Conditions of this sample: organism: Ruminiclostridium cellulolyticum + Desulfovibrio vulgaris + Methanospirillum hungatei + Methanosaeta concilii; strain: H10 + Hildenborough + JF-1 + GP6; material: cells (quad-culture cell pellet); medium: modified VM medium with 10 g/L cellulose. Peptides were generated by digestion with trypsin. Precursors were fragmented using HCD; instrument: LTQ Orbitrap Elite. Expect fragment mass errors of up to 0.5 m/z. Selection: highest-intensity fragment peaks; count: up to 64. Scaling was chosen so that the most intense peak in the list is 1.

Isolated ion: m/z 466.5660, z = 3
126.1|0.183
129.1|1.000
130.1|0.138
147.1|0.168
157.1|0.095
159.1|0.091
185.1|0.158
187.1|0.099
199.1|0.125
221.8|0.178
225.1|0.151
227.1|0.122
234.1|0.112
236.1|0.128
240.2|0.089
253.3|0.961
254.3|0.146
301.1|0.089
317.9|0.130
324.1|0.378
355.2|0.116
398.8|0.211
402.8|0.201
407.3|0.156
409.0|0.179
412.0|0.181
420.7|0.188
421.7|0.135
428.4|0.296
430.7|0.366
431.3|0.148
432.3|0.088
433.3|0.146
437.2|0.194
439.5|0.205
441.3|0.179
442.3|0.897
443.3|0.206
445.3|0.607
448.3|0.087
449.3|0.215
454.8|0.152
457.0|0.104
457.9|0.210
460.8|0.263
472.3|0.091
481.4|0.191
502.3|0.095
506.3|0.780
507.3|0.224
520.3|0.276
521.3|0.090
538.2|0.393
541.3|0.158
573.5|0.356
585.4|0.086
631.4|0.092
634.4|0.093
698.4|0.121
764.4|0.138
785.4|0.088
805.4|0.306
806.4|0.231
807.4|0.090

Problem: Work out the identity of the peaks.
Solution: [(157.1, "y1-H2O+"), (225.1, "a2+"), (253.3, "b2+"), (324.1, "b3+"), (430.7, "y7++"), (437.2, "b4+"), (460.8, "precursor-H2O+++"), (481.4, "y8++"), (506.3, "y4+"), (507.3, "y4+ isotope"), (520.3, "b5-H2O+"), (521.3, "b5-H2O+ isotope"), (538.2, "b5+ or y9++"), (573.5, "y10++"), (634.4, "y5+"), (764.4, "b7+")]

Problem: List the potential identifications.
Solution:
* DHALTPEKPSM(ox)R - confident, 99%

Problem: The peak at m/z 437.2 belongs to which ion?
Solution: The ion observed at m/z 437.2 is b4+. It represents the first 4 residues (DHAL), charge 1+.